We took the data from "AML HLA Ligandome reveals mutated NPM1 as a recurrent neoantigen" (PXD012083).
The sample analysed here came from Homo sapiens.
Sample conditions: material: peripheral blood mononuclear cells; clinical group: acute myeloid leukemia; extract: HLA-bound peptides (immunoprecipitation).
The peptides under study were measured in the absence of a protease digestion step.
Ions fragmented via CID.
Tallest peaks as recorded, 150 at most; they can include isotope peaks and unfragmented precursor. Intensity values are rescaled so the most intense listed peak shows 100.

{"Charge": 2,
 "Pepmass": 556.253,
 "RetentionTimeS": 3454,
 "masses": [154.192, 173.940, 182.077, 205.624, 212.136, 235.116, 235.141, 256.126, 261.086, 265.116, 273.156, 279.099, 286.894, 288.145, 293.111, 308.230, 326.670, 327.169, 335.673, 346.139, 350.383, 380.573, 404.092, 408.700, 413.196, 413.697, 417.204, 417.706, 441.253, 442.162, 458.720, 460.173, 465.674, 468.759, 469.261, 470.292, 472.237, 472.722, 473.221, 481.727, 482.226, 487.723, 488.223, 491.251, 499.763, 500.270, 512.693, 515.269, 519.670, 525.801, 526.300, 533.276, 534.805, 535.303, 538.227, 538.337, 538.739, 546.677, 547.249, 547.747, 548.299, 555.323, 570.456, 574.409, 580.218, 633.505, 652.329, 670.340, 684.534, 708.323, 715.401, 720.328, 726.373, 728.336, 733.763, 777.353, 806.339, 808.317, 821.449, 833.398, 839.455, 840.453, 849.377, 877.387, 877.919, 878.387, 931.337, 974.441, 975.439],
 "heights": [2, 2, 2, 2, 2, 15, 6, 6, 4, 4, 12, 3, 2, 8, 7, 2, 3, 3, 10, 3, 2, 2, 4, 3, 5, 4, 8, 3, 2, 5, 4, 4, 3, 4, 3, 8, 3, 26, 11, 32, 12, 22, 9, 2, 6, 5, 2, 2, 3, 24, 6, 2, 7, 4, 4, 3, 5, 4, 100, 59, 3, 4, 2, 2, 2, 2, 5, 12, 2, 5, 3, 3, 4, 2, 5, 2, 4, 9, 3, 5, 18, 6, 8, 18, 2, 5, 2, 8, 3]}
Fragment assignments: y2 279.099, y3 442.162, y7 806.339, y8 877.387, y9 974.441, y9++ 487.723, b2 235.116, b6 533.276, b7 670.340, b7++ 335.673, b8 833.398, b8++ 417.204, b9++ 481.727, y2-H2O 261.086, b3-H2O 288.145, b6-H2O 515.269, b7-H2O 652.329, b7-H2O++ 326.670, b9-H2O++ 472.722, prec-H2O++ 547.249, YE-CO internal 265.116, YE internal 293.111, b8++ isotope 417.706, b9-H2O++ isotope 473.221, b9++ isotope 482.226, y9++ isotope 488.223, prec-H2O++ isotope 547.747, y8 isotope 878.387, y9 isotope 975.439
Best match: HPAGGIHYEM (prob. 99%)
Modified residues: none; Formula: C49H70N14O14S; Protein: Tyrosine-protein phosphatase non-receptor type 12 (PTPN12, Q05209); Location: 726-735; Species: Homo sapiens; Observed mass: 1110.491 Da; Order not shown by the fragments: G4-I6